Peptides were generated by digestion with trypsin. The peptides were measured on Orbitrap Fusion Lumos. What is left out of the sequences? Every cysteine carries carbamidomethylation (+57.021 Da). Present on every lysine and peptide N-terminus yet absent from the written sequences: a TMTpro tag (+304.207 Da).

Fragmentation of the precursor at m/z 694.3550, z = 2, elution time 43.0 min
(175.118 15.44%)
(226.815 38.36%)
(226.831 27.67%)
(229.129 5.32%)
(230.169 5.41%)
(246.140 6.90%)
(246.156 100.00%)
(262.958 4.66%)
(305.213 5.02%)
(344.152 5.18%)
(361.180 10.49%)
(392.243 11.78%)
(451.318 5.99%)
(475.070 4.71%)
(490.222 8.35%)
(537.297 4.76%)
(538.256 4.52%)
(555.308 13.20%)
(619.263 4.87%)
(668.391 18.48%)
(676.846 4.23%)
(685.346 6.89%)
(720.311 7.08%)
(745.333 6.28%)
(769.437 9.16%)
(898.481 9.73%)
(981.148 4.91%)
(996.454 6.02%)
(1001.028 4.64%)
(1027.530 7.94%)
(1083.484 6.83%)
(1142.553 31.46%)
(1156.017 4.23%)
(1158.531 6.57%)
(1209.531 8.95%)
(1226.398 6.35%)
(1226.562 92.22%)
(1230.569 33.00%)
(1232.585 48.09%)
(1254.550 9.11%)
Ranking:
* SYITEEDAR | 0.99
Mods: only the fixed ones
Theoretical neutral mass: 1386.6952 Da
Stretches of unproven order: none
Marked peaks: 175.118 (y1), 229.129 (y2-NH3), 246.156 (y2), 305.213 (intact tag), 344.152 (y3-NH3), 361.180 (y3), 392.243 (b1), 490.222 (y4), 537.297 (b2-H2O), 555.308 (b2), 619.263 (y5), 668.391 (b3), 685.346 (p-H2O++), 720.311 (y6), 769.437 (b4), 898.481 (b5), 996.454 (y8), 1027.530 (b6), 1142.553 (b7)